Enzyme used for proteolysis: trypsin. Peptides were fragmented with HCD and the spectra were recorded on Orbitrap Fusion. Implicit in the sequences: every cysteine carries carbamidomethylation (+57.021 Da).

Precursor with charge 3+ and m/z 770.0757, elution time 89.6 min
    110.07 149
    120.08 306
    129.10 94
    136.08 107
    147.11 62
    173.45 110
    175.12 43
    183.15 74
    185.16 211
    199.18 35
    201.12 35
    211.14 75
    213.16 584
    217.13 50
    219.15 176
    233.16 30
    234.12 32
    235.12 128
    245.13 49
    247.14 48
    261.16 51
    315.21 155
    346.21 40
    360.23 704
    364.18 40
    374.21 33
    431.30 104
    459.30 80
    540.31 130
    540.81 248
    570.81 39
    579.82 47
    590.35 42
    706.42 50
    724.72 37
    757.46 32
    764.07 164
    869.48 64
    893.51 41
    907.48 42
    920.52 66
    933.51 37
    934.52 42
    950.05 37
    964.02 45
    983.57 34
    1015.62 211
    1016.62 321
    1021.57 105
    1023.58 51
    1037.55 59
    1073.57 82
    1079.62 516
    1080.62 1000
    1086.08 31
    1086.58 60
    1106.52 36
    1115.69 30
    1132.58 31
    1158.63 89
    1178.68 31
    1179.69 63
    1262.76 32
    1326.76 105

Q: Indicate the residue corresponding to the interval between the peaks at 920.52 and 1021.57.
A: The difference is 101.05, which corresponds to threonine (T), residue mass 101.05.

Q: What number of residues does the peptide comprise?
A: Its length is 19 residues.

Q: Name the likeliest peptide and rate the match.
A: HPFLEIDQAVHTYLQEIVR
Estimated confidence: secure

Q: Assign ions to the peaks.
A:
y1: 175.12
y6: 757.46
y7: 920.52
y8: 1021.57
y9: 1158.63
y9^2: 579.82
y15^2: 907.48
y16^2: 964.02
y17^2: 1037.55
y18^2: 1086.08
b2: 235.12
y9-18^2: 570.81
b3-18: 364.18
b10-18: 1132.58
p-18^3: 764.07
imm H: 110.07
imm F: 120.08
imm Y: 136.08
y18^2 iso1: 1086.58

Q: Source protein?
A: Probable GTP-binding protein EngB (engB, A0AA86AKZ7, Sulfurospirillum multivorans), residues 125 to 143.

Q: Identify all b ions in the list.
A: b2.

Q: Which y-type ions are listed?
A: y1, y6, y7, y8, y9, y15, y16, y17 and y18.